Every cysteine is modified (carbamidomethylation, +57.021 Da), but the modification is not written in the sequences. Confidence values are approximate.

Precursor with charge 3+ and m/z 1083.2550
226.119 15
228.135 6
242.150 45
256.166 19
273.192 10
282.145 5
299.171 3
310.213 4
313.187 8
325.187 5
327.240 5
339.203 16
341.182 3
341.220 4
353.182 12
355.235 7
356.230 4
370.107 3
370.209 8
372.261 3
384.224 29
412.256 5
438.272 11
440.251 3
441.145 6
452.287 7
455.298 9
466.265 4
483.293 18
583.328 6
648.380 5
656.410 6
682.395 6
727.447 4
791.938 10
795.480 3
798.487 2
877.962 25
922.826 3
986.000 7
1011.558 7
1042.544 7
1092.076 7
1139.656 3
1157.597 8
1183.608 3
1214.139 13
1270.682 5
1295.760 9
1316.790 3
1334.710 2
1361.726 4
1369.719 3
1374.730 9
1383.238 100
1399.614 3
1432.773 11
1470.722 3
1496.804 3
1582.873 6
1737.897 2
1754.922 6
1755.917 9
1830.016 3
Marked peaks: y26 2+ = 1383.238; LQ internal = 242.150; b4 = 384.224; y17 2+ = 877.962; b3 = 256.166; b5 = 483.293; PQI internal = 339.203; PQ internal = 226.119; y23 2+ = 1214.139; y27 2+ = 1432.773; LQVP internal = 438.272; y15 2+ = 791.938; y26-NH3 2+ = 1374.730; y12 = 1295.760; y17 isotope = 1755.917; y4-NH3 = 455.298; NLAA internal = 370.209; ALQ internal = 313.187; y22 2+ = 1157.597; y19 2+ = 986.000; PQIL internal = 452.287; y21 2+ = 1092.076; QIL internal = 355.235; y20 2+ = 1042.544; PQILMV internal = 682.395; y17 = 1754.922; y15 = 1582.873; PQILM internal = 583.328; y6 = 656.410; QV internal = 228.135; ALQV internal = 412.256; QVP internal = 325.187; y12 2+ = 648.380; y24 2+ = 1270.682; LQV internal = 341.220; b5-NH3 = 466.265; y7 = 727.447; a4 = 356.230; NLA internal = 299.171; y28 2+ = 1496.804; y11 = 1139.656; y8 = 798.487; y17-NH3 = 1737.897; y25 2+ = 1334.710
Possible identities:
#1 AALQVPQILMVITDGDATDRNNLAAPSLALR 99%
Molecular formula: C140H239N41O45S
Error: +1.1 ppm
Cleavages seen: 17 of 30
Protein: Collagen type VI alpha 6 chain (LOC127362922, A0A8P4GET1)
Taxon: Dicentrarchus labrax
Measured neutral mass: 3246.743 Da
Residues the ladder does not order: A1-L3, T13-D14, G15-D16, A17-D19, N21-L23, P26-R31

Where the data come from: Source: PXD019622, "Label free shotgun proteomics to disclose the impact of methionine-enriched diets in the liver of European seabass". The sample comes from Dicentrarchus labrax. The sample: material: liver; time: 85 days of feeding. For digestion, trypsin was used. Mass spectrometer used: Q Exactive.